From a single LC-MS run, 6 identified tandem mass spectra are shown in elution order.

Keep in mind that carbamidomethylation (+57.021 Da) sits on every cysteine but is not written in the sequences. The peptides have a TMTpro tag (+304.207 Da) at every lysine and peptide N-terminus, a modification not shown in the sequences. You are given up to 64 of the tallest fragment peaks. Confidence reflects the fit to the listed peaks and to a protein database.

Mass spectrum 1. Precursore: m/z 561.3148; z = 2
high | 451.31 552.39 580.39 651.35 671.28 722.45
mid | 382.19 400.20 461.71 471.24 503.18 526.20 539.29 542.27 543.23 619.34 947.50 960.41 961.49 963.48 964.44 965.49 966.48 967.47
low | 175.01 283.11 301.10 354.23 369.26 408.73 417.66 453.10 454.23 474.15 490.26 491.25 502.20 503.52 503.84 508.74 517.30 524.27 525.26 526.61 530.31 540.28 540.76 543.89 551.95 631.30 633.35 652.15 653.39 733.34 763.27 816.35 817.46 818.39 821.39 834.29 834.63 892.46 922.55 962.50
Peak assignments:
  175.01 y1
  490.26 b3
  503.18 y4
  552.39 prec-18^2
  619.34 b4
  733.34 b5
  816.35 b6-18
  834.29 b6
  947.50 b7
Sequences that fit:
- GGAENTLR 0.90
Modified residues: only the fixed ones | Intensity explained: 18%

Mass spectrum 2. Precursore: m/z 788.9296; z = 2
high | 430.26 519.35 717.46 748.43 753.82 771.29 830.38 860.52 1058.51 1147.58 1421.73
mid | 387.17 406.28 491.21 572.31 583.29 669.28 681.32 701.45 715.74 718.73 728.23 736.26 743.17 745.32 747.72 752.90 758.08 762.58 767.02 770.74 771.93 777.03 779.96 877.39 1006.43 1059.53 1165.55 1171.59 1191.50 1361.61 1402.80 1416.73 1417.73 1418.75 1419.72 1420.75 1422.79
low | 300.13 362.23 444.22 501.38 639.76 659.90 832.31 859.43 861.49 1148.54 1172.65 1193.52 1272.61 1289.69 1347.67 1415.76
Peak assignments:
  406.28 b1
  430.26 y4
  491.21 a2
  501.38 b2-18
  519.35 b2
  717.46 y7
  745.32 b4
  779.96 prec-18^2
  860.52 b5
  861.49 b5 iso1
  1058.51 y10
  1059.53 y10 iso1
  1147.58 b8
  1148.54 b8 iso1
  1171.59 y11
  1172.65 y11 iso1
  1272.61 b10-17
  1289.69 b10
  1402.80 b11
Sequences that fit:
- TLPEDATDAALR 0.99
Modified residues: only the fixed ones | Intensity explained: 34% | Protein's organism: Streptomyces formicae

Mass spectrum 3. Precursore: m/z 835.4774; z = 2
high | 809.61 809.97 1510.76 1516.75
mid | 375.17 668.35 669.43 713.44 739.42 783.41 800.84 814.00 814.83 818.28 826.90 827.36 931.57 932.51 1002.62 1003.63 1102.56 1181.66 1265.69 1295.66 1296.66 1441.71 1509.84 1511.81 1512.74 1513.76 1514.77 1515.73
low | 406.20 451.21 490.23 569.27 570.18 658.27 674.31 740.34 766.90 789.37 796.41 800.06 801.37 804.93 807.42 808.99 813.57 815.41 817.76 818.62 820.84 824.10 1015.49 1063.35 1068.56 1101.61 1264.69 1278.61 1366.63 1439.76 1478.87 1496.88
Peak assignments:
  375.17 y3
  406.20 b1
  490.23 y4
  569.27 b2
  668.35 b3
  674.31 y6
  739.42 b4
  796.41 b5
  931.57 y9
  1002.62 y10
  1101.61 y11
  1264.69 y12
  1278.61 b10-17
  1295.66 b10
Sequences that fit:
- TYVAGTVALDSLR 0.90
Modified residues: only the fixed ones | Intensity explained: 15% | Protein's organism: Streptomyces formicae

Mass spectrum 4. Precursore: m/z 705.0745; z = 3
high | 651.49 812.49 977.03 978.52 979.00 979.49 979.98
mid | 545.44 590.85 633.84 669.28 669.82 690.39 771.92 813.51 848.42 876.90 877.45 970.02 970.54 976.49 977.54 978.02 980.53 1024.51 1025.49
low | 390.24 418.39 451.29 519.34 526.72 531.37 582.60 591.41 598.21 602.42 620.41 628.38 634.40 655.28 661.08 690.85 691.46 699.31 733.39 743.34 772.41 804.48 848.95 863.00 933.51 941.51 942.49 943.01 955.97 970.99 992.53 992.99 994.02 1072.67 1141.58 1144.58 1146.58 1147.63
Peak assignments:
  390.24 a1
  418.39 b1
  519.34 b2
  545.44 b7^2
  590.85 y10^2
  602.42 b3-18
  620.41 b3
  628.38 y5
  651.49 b9^2
  690.85 y12^2
  733.39 b4
  771.92 b12^2
  804.48 b5
  812.49 y7
  813.51 y7 iso1
  848.42 y15^2
  876.90 b14^2
  933.51 b6
  970.02 b15^2
  1024.51 y9
  1025.49 y9 iso1
  1072.67 b7-17
Sequences that fit:
- ITTLAERPDLAGPLWR 0.99
Modified residues: only the fixed ones | Intensity explained: 39% | Protein's organism: Streptomyces formicae

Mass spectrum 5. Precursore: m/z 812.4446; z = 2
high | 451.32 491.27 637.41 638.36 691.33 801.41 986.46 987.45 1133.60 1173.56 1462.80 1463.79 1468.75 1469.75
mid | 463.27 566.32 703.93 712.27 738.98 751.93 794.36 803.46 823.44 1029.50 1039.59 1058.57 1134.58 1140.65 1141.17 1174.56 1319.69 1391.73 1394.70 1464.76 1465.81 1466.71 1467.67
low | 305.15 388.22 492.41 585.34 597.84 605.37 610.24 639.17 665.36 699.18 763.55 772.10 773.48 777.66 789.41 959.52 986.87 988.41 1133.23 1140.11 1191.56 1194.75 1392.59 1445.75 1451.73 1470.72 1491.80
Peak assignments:
  451.32 y1
  463.27 a1
  491.27 b1
  492.41 b1 iso1
  566.32 y2
  610.24 a2
  637.41 y3
  638.36 b2
  639.17 b2 iso1
  773.48 a3
  801.41 b3
  803.46 prec-18^2
  823.44 y4
  959.52 a4
  986.46 y5
  1058.57 b5
  1133.60 y6
  1134.58 y6 iso1
  1173.56 b6
  1174.56 b6 iso1
Sequences that fit:
- WFYWADK 0.99
Modified residues: only the fixed ones | Intensity explained: 47% | Protein's organism: Streptomyces formicae

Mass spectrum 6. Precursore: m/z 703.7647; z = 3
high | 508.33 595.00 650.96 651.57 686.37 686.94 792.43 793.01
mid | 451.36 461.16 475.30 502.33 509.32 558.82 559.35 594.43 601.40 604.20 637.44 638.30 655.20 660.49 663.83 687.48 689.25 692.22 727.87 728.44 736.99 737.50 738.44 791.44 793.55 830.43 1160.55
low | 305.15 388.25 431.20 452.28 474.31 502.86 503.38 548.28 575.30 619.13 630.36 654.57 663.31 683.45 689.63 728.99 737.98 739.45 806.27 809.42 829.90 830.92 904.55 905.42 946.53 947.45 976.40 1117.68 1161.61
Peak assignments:
  451.36 y1
  452.28 y1 iso1
  502.33 b8^2
  508.33 y2
  509.32 y2 iso1
  559.35 b9^2
  594.43 b10^2
  637.44 y3
  650.96 b11^2
  686.37 b12^2
  727.87 b13-18^2
  736.99 b13^2
  791.44 y5-18 or a6
  792.43 b14-18^2 or y5-17
  809.42 y5
  830.43 b15^2
Sequences that fit:
- TTVAAALALALATEGK 0.90
Modified residues: only the fixed ones | Intensity explained: 40%

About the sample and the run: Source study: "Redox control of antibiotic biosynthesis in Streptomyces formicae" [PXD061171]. Source organism: Streptomyces formicae. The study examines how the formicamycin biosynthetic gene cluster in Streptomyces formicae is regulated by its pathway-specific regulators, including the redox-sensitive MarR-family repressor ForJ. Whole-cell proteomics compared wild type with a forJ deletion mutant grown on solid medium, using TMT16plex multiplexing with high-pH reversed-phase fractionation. Conditions of this sample: material: whole-cell biomass; medium: SFM agar; time: 5 days growth. Digestion: trypsin. The instrument in this experiment was Orbitrap Eclipse; ions were fragmented by CID. Fragment masses are of low resolution, good to about 0.5 m/z.